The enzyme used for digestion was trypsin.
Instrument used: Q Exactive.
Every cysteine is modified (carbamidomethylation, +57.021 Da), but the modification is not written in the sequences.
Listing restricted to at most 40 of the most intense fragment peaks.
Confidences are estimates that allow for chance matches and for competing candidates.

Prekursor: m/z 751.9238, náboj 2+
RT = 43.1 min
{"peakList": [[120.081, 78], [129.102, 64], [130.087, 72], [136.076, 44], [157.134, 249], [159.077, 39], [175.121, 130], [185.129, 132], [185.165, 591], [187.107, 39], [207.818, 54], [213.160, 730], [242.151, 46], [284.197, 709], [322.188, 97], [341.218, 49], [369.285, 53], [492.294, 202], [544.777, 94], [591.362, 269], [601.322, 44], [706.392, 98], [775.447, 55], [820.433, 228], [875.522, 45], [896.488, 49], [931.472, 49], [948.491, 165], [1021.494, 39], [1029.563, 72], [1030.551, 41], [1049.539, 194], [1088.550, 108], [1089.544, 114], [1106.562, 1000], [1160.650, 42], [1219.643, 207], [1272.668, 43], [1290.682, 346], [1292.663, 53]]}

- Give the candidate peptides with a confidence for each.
  1) VIAIGTQNDVGLFR (0.99)

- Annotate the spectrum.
  120.081	immonium F
157.134	int(IA-CO)
159.077	int(GT)
175.121	y1
185.129	int(IA)
185.165	a2
213.160	b2
242.151	int(AIG)
284.197	b3
322.188	y2
492.294	y4
544.777	y10-H2O++
591.362	y5
601.322	y11-H2O++
706.392	y6
820.433	y7
931.472	y8-NH3
948.491	y8
1049.539	y9
1088.550	y10-H2O
1089.544	y10-NH3
1106.562	y10
1219.643	y11
1272.668	y12-H2O
1290.682	y12